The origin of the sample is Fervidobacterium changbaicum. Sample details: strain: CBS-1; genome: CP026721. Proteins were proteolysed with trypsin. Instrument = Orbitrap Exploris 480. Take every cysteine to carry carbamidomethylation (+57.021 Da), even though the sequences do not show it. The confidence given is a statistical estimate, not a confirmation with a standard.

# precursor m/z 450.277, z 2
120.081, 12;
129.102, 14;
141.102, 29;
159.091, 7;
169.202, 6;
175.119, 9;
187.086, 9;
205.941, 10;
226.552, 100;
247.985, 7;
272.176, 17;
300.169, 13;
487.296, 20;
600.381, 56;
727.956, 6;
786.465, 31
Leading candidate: IWLNVVR
Chance of being right: 99%
Modified residues: none | Elemental formula: C43H70N12O9 | Matched intensity: 45% | From protein: Ig-like domain (Group 3) (CBS1_04245, A0ABX5QRR5) | Taxon: Fervidobacterium changbaicum | Precursor neutral mass: 898.539 Da | Specificity: one end was not made by the enzyme
Peak labels: 159.09 (immonium W) | 175.12 (y1) | 272.18 (a2) | 300.17 (b2) | 487.30 (y4) | 600.38 (y5) | 786.47 (y6)